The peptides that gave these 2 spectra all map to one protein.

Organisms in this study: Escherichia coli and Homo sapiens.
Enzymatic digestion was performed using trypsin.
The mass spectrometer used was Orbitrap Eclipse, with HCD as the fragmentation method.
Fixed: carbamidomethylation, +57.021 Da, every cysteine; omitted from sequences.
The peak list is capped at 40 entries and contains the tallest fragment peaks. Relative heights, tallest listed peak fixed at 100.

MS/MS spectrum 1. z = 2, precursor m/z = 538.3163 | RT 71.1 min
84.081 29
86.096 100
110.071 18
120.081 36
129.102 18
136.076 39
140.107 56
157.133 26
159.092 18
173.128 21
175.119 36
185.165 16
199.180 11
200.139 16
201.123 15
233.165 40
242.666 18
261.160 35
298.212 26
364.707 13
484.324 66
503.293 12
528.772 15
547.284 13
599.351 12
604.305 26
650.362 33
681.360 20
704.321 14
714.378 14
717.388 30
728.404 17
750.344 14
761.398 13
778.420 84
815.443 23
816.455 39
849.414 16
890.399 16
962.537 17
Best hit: IK(+56.03)QFLQSR (prob. 0.90)
Peak identities:
86.10  imm. L/I
120.08  imm. F
175.12  y1
298.21  b2
503.29  y4
650.36  y5
761.40  y6-NH3
778.42  y6
962.54  y7

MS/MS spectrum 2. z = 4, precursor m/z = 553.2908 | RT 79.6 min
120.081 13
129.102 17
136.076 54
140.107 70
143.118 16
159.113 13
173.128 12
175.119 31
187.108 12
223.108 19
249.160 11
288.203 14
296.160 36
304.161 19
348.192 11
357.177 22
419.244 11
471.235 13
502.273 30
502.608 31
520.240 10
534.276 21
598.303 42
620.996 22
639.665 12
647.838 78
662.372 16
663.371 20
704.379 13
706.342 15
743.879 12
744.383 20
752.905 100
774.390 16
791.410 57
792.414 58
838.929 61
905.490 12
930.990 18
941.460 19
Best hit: VSYK(+56.03)GDPIVQHRPMLEER (prob. 0.90)
Peak identities:
136.08  imm. Y
159.11  a2
175.12  y1
187.11  b2
296.16  b5²⁺
304.16  y2
348.19  internal YK(+56.03)
357.18  internal K(+56.03)GD
502.27  y12³⁺
502.61  y12³⁺ iso1
520.24  internal YK(+56.03)GD
534.28  y8²⁺
598.30  y9²⁺
621.00  y15³⁺
647.84  y10²⁺
704.38  y11²⁺
706.34  b6
752.91  y12²⁺
838.93  y14²⁺
930.99  y15²⁺

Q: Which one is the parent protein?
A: Signal transducer and activator of transcription 3 (STAT3, P40763, Homo sapiens).

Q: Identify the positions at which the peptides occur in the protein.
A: IKQFLQSR (86-93), VSYKGDPIVQHRPMLEER (291-308).

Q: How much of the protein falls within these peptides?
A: Of the 770 residues in the protein, the peptides cover 26, or 3%.